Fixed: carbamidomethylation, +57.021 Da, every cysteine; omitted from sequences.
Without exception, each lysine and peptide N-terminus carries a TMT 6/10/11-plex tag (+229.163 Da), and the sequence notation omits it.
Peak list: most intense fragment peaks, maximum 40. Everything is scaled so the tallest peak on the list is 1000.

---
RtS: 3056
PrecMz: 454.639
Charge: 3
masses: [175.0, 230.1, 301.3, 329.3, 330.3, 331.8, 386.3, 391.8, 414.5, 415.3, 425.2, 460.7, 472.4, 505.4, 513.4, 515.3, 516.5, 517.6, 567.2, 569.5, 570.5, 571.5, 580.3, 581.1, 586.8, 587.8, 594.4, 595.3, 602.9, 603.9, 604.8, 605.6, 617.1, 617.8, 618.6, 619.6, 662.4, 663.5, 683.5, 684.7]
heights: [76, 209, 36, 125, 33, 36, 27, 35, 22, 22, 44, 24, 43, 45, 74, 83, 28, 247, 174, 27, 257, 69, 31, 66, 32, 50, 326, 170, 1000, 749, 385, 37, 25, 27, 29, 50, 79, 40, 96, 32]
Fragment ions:
329.3: b1
414.5: a2
513.4: b3
515.3: y2-NH3
516.5: y2-NH3 iso1
517.6: y7²⁺
570.5: b4
571.5: b4 iso1
594.4: b7²⁺
662.4: y3-NH3
663.5: y3-NH3 iso1
683.5: b5
684.7: b5 iso1
Peptide: VIAGIFKR
P(correct): 99%
Modifications: only the fixed ones | Calculated mass: 1360.8960 Da | Intensity explained: 30% | Bond coverage: 5 of 7 | Protein: Malonyl-CoA:ACP transacylase (MAT) domain-containing protein (PECAL_5P16000, A0A8J2SY08) | Location: 348-355 | Taxon: Pelagomonas calceolata

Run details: The origin of the sample is Pelagomonas calceolata. Cell pellets lysed, proteins reduced, alkylated, trypsin digested, C18 desalted, TMT10plex labelled with pooled reference channels, five sets fractionated by high-pH C18 and analysed on an LTQ Orbitrap Velos. Sample details: strain: CCMP1756; material: cells; medium: Aquil synthetic seawater; mixed conditions: iron replete, deplete and resupply at high and low light, day and night, plus pooled reference; fraction: 9. The digestion used trypsin. Mass spectrometer LTQ Orbitrap Velos, fragmentation CID. Fragment m/z values are accurate only to about 0.5.